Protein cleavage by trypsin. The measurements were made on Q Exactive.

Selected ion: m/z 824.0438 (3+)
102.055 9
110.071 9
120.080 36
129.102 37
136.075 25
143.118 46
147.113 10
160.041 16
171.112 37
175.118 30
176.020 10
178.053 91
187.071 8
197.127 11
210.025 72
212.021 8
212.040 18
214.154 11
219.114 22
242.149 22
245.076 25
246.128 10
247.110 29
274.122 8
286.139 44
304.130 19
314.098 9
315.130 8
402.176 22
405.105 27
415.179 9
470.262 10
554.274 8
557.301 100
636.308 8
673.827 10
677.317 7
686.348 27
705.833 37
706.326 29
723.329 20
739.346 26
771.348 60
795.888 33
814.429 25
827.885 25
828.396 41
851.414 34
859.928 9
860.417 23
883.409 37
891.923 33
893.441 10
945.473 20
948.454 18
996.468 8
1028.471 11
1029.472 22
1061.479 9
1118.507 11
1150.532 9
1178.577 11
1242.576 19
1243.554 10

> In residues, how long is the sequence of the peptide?
The peptide has 22 residues.

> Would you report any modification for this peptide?
Yes: carbamidomethylation on C5 and oxidation on M12.

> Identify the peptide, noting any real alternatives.
VADEC[Carbamidomethyl]IQIMGGM[Oxidation]GFMKEPGVER
Assignment confidence: 0.95

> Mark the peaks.
102.055: immonium E | 120.080: immonium F | 143.118: a2 | 171.112: b2 | 175.118: y1 | 187.071: int AD | 214.154: int IQ-CO | 242.149: int IQ | 245.076: int DE | 246.128: int C[Carbamidomethyl]I-CO | 274.122: int C[Carbamidomethyl]I | 286.139: b3 | 402.176: int C[Carbamidomethyl]IQ | 405.105: int DEC[Carbamidomethyl] | 415.179: b4 | 557.301: y5 | 673.827: y13-CH4SO(2+) | 677.317: y12(2+) | 686.348: y6 | 705.833: y13(2+) | 739.346: y14-CH4SO(2+) | 771.348: y14(2+) | 795.888: y15-CH4SO(2+) | 814.429: y7 | 827.885: y15(2+) | 883.409: y16-NH3(2+) | 891.923: y16(2+) | 945.473: y8 | 948.454: y17(2+) | 1028.471: y18(2+) | 1118.507: y20-CH4SO(2+) | 1150.532: y20(2+)

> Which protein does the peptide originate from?
Very long-chain specific acyl-CoA dehydrogenase, mitochondrial (Acadvl, P50544, Mus musculus), residues 430 to 451.